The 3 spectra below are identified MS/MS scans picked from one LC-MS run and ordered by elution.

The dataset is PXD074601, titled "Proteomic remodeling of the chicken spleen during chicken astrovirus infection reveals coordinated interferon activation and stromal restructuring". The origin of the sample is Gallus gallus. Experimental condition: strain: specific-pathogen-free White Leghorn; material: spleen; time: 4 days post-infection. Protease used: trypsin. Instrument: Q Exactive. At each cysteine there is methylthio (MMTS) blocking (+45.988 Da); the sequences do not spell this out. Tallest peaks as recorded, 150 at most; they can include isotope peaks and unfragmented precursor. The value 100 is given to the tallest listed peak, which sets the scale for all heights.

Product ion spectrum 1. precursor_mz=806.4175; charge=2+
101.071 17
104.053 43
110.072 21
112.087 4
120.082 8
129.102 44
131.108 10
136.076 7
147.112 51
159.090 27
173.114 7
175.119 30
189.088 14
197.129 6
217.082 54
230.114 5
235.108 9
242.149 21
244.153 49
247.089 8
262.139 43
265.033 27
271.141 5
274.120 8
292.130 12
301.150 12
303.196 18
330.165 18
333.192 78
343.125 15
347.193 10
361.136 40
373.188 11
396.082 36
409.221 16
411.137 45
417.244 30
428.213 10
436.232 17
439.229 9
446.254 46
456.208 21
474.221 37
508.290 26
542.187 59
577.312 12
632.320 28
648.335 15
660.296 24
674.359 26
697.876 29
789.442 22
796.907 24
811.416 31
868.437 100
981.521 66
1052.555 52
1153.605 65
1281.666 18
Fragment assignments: 175.119 y1, 674.359 y6, 811.416 y7, 868.437 y8, 981.521 y9, 1052.555 y10, 1153.605 y11, 577.312 y11 2+, 1281.666 y12, 697.876 y13 2+, 217.082 b2, 330.165 b3, 189.088 a2, 796.907 precursor-H2O 2+, 242.149 int. ALG, 271.141 int. QAA, 301.150 int. QTA, 409.221 int. LGHT, 101.071 immonium Q, 110.072 immonium H, 112.087 immonium R-NH3
First choice: SELQTALGHTQQAAR via the M+1 peak
Est. probability: 99%
PTMs: none; Explained intensity: 40%; Backbone bonds with an ion: 9 of 14; Protein match: Golgin A2 (GOLGA2, A0A8V1AJE2); Taxon: Gallus gallus

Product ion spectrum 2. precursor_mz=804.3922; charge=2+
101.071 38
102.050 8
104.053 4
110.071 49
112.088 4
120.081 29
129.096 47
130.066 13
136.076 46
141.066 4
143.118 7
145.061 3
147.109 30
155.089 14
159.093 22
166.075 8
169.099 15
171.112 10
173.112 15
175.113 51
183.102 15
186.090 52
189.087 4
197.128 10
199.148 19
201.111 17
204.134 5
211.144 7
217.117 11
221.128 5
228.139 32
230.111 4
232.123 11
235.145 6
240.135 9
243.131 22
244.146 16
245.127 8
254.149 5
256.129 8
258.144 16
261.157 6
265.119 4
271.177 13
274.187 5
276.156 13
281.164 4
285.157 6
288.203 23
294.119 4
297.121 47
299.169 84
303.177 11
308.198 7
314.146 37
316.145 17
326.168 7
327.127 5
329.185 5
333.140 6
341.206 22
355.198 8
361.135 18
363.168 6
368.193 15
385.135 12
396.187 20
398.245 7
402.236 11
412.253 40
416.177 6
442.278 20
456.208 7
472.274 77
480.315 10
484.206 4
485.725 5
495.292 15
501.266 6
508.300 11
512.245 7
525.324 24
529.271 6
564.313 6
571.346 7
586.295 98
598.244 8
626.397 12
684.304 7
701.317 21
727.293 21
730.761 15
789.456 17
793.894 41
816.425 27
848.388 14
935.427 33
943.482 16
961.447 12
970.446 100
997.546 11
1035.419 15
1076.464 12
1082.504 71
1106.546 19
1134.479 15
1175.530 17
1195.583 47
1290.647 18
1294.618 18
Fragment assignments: 303.177 y2, 529.271 y4, 586.295 y5, 701.317 y6, 848.388 y7, 935.427 y8, 1082.504 y9, 1195.583 y10, 1294.618 y11, 186.090 b2, 314.146 b3, 512.245 y4-NH3, 684.304 y6-NH3, 416.177 y7-NH3 2+, 297.121 b3-NH3, 396.187 b4-NH3, 101.071 a1, 285.157 int. GQV, 112.088 immonium R-NH3, 120.081 immonium F
First choice: QGQVIFSFN(deam)GPEQR
Est. probability: 99%
PTMs: deamidation on N9; Explained intensity: 28%; Backbone bonds with an ion: 10 of 13

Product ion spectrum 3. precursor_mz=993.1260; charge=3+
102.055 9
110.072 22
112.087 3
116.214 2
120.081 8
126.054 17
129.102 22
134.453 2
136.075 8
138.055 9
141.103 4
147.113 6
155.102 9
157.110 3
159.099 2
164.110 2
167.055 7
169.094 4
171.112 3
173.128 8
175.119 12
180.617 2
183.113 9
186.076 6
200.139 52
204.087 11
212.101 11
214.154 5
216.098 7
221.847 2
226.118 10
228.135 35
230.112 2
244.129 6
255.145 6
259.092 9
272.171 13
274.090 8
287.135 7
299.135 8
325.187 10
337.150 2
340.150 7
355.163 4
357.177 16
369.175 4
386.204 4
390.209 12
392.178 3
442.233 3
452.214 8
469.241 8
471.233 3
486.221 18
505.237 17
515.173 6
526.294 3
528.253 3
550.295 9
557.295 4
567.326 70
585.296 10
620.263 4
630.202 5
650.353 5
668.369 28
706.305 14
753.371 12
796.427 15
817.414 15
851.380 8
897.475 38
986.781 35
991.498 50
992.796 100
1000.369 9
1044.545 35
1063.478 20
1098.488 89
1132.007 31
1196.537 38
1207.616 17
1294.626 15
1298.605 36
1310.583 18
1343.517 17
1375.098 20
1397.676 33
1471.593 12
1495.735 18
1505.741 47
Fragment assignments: 175.119 y1, 272.171 y2, 567.326 y5, 668.369 y6, 796.427 y7, 897.475 y8, 1044.545 y9, 1207.616 y10, 1294.626 y11, 1505.741 y13, 753.371 y13 2+, 817.414 y14 2+, 1063.478 y18 2+, 1132.007 y19 2+, 1196.537 y20 2+, 1310.583 y22 2+, 1375.098 y23 2+, 228.135 b2, 357.177 b3, 486.221 b4, 585.296 b5, 851.380 b7, 1000.369 b8, 1343.517 b11, 1471.593 b12, 255.145 y2-NH3, 550.295 y5-NH3, 650.353 y6-H2O, 390.209 y7-NH3 2+, 340.150 b3-NH3, 200.139 a2, 986.781 precursor-H2O 3+, 212.101 int. PN, 230.112 int. TQ, 244.129 int. DK, 259.092 int. EE, 299.135 int. PNS, 515.173 int. VEHC, 102.055 immonium E, 110.072 immonium H, 112.087 immonium R-NH3, 120.081 immonium F, 136.075 immonium Y
First choice: NLEEVEHCVEDKPNSYFTQTPPTPR via the M+1 peak
Est. probability: 99%
PTMs: only the fixed ones; Explained intensity: 57%; Backbone bonds with an ion: 18 of 24